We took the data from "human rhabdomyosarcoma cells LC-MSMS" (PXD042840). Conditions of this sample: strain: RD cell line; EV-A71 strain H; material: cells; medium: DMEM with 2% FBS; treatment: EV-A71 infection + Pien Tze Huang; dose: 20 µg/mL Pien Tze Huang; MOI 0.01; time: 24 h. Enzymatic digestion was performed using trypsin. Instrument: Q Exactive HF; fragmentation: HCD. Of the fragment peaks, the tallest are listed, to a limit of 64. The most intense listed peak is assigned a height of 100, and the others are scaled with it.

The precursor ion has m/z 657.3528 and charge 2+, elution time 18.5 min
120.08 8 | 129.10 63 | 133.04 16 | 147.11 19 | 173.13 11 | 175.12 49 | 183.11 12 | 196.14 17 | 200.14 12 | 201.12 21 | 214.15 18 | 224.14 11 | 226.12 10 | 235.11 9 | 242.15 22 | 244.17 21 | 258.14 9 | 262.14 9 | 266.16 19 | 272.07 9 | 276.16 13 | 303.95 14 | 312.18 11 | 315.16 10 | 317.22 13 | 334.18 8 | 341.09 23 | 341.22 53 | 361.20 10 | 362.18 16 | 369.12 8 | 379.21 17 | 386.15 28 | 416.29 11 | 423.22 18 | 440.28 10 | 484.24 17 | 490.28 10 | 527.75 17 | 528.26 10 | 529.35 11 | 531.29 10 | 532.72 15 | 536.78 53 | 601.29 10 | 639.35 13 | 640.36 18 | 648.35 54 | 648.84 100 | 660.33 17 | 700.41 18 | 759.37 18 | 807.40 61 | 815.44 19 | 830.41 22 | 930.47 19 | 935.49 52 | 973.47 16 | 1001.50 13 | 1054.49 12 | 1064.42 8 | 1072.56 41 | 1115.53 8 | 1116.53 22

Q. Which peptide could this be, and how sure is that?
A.
- QIHKFEELNR, probability 0.99

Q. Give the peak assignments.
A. 175.12 y1, 531.29 y4, 660.33 y5, 807.40 y6, 935.49 y7, 1072.56 y8, 536.78 y8^2+, 242.15 b2, 379.21 b3, 528.26 y8-NH3^2+, 224.14 b2-H2O, 361.20 b3-H2O, 362.18 b3-NH3, 490.28 b4-NH3, 214.15 a2, 648.35 p-H2O^2+, 648.84 p-NH3^2+, 266.16 int. HK, 120.08 imm(F)